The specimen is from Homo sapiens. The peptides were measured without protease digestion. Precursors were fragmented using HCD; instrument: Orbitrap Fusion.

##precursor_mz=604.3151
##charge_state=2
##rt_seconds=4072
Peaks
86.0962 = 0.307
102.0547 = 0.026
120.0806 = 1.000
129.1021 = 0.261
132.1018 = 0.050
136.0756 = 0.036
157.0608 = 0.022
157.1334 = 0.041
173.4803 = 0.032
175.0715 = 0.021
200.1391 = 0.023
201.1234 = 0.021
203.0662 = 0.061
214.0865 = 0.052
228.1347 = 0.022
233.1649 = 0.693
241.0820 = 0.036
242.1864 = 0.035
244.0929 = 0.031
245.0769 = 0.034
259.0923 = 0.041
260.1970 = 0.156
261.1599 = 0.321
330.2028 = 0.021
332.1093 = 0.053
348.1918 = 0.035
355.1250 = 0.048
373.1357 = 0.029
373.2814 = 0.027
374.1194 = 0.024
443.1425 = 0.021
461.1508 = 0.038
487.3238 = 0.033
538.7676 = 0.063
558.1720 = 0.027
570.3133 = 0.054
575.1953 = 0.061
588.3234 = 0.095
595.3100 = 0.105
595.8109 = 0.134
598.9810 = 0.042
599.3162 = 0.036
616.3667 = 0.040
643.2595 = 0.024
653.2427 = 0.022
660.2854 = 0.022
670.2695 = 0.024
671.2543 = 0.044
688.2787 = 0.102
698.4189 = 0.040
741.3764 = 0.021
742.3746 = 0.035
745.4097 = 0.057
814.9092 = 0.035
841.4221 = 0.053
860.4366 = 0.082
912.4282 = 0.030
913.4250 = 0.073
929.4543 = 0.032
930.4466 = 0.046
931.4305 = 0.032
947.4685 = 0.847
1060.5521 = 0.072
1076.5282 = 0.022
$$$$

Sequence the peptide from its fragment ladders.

A neutral mass of 1206.616 Da follows from the precursor at m/z 604.3151 with charge 2+.

y ladder, starting at 19.018 for water plus a proton, read from the C-terminus:
y1 132.1018: +113.0840 = L/I
y2 260.1970: +128.0952 = K
y3 373.2814: +113.0844 = L/I
y4 487.3238: +114.0424 = N
y5 616.3667: +129.0429 = E
y6 745.4097: +129.0430 = E
y7 860.4366: +115.0269 = D
y8 947.4685: +87.0319 = S
y9 1060.5521: +113.0836 = L/I
From the last y ion up to MH+: 147.07 = F

b series | from N-terminus | start H+ (1.007):
b2 261.1599: +260.1526 = a gap that may be F + L/I (this step gives no order)
b3 348.1918: +87.0319 = S
b(n) 1076.5282: +728.3364 = a stretch of undetermined residues
From the final b ion to the full peptide (MH+, water subtracted): 113.08 = L/I

Peptide: FLSDEENLKL | calculated mass: 1206.613 Da. The steps do not tell L from I, so the letters chosen there are not shown by the ladders.

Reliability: 0.99
Annotation: 86.0962 = imm(L/I) | 102.0547 = imm(E) | 120.0806 = imm(F) | 132.1018 = y1 | 175.0715 = internal SD-CO | 200.1391 = internal NL-CO | 201.1234 = internal LS | 203.0662 = internal SD | 228.1347 = internal NL | 233.1649 = a2 | 241.0820 = internal EE-H2O | 242.1864 = y2-H2O | 244.0929 = internal EN | 245.0769 = internal DE | 259.0923 = internal EE | 260.1970 = y2 | 261.1599 = b2 | 332.1093 = internal SDE | 348.1918 = b3 | 355.1250 = internal EEN-H2O | 373.1357 = internal EEN | 373.2814 = y3 | 374.1194 = internal DEE | 461.1508 = internal SDEE | 487.3238 = y4 | 538.7676 = b9++ | 595.3100 = prec-H2O++ | 595.8109 = prec-H2O++ iso1 | 616.3667 = y5 | 745.4097 = y6 | 860.4366 = y7 | 929.4543 = y8-H2O | 930.4466 = y8-NH3 | 947.4685 = y8 | 1060.5521 = y9 | 1076.5282 = b9